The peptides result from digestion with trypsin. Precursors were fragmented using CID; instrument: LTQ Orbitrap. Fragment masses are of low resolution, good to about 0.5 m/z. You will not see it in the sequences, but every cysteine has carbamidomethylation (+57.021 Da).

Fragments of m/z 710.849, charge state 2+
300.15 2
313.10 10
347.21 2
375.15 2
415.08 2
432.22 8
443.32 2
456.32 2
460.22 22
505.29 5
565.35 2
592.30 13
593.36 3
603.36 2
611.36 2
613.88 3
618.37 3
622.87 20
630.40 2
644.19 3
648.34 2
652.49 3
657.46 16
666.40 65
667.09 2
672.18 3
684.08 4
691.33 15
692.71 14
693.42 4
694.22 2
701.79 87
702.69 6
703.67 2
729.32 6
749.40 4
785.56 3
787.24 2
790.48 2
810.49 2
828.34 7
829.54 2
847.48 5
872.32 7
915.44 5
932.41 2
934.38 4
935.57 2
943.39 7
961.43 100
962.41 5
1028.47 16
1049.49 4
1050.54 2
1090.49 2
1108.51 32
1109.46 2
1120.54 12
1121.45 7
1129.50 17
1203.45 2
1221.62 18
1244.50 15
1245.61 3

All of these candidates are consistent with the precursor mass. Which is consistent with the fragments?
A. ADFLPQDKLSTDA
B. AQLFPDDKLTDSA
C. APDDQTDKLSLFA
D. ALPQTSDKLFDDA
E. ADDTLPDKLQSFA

Answer B: AQLFPDDKLTDSA.

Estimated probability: 99%
Peak identities:
| m/z | ion |
|---|---|
| 313.10 | b3+ |
| 432.22 | a4+ |
| 443.32 | b4-NH3+ |
| 460.22 | b4+ |
| 611.36 | y11++ |
| 622.87 | b11++ |
| 657.46 | b12-H2O++ |
| 666.40 | b12++ or y12-H2O++ |
| 672.18 | b6+ |
| 701.79 | precursor-H2O++ |
| 749.40 | y7+ |
| 915.44 | b8+ |
| 943.39 | y9-H2O+ |
| 961.43 | y9+ |
| 962.41 | y9+ iso1 |
| 1028.47 | b9+ |
| 1090.49 | y10-H2O+ |
| 1108.51 | y10+ |
| 1109.46 | y10+ iso1 |
| 1129.50 | b10+ |
| 1221.62 | y11+ |
| 1244.50 | b11+ |
| 1245.61 | b11+ iso1 |